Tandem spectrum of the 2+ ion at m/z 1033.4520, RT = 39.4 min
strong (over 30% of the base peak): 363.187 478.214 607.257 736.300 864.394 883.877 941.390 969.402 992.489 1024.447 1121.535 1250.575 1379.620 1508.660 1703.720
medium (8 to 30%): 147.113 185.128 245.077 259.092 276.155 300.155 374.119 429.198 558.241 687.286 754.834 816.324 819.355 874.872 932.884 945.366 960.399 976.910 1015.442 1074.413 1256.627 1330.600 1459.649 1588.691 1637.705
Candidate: LADEEEEEEKKEEDSEK (confidence 99%)
Modified residues: none | Calculated mass: 2064.8859 Da | Matched intensity: 95% | Cleavages seen: 16 of 16 | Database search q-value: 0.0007 | Neutral mass: 2064.889 Da | Residues whose order the peaks leave open: none
Peak assignments:
- parent-18^2, 1024.447
- y3, 363.187
- y7, 864.394
- y15^2, 941.390
- y14^2, 883.877
- b14, 1703.720
- y6, 736.300
- y8, 992.489
- y12, 1508.660
- y10, 1250.575
- y11, 1379.620
- y4, 478.214
- y9, 1121.535
- y5, 607.257
- b16^2, 960.399
- y16^2, 976.910
- b11, 1330.600
- b3, 300.155
- y14-18^2, 874.872
- y1, 147.113
- y13^2, 819.355
- b9, 1074.413
- b5, 558.241
- b4, 429.198
- y13, 1637.705
- int(DE), 245.077
- b8, 945.366
- b13, 1588.691
- b6, 687.286
- int(DEE), 374.119
- b7, 816.324
- b12, 1459.649
- b2, 185.128
- int(EE), 259.092
- y2, 276.155
- y12^2, 754.834
- y15-17^2, 932.884

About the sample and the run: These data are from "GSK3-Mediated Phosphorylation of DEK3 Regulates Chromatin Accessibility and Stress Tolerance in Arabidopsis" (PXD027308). Origin (species): Arabidopsis thaliana. Recorded for this sample: material: seedling nuclei; time: 10 days old; genotype: DEK3-GFP wild type; treatment: GFP immunoprecipitation; extract: anti-GFP pull-down of cross-linked nuclear extract. The peptides result from digestion with trypsin. Setup: Q Exactive, HCD.